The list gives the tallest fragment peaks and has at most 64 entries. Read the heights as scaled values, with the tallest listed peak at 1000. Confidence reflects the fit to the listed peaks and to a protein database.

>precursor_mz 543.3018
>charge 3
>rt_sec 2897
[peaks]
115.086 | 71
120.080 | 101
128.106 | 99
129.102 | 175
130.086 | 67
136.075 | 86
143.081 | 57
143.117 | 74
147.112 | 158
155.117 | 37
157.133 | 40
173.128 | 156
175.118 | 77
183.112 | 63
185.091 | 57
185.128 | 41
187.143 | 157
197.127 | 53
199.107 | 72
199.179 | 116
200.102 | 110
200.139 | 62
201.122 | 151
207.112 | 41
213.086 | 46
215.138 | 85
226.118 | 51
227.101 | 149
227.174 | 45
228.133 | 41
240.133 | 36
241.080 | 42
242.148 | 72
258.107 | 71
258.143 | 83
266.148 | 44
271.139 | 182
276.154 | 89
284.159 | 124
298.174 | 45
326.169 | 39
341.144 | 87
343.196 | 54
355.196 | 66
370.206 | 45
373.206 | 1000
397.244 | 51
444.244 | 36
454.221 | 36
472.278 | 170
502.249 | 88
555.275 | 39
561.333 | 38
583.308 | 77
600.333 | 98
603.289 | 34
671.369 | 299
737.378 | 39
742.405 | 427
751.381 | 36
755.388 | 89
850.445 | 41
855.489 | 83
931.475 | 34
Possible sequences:
1. VTTLQETLAAQVPEK (99%)
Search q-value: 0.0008
Protein's organism: Phaeodactylum tricornutum
Measured neutral mass: 1626.884 Da
Fragment assignments:
  373.21 y3
  742.41 y7
  671.37 y6
  271.14 internal-AAQ
  129.10 y1-H2O
  472.28 y4
  147.11 y1
  187.14 internal-TL-CO
  173.13 a2
  201.12 b2
  227.10 internal-PE
  284.16 b3-H2O
  200.10 internal-AQ
  600.33 y5
  755.39 b7-H2O
  276.15 y2
  215.14 internal-TL
  855.49 y8
  258.14 y2-H2O
  583.31 y5-NH3
  242.15 internal-LQ
  199.11 internal-PE-CO
  115.09 internal-AA-CO
  258.11 internal-QE
  130.09 y1-NH3
  355.20 y3-H2O
  183.11 b2-H2O
  200.14 internal-QV-CO
  143.08 internal-AA
  343.20 internal-TLQ
  197.13 internal-VP
  397.24 b4-H2O
  370.21 internal-AAQV
  228.13 internal-QV
  185.13 internal-LA
  157.13 internal-LA-CO
  326.17 internal-VPE
  444.24 internal-TTLQ

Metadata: The sample was sourced from Phaeodactylum tricornutum. Recorded for this sample: material: cells. Cleaved with trypsin. Mass spectrometer used: Q Exactive Plus.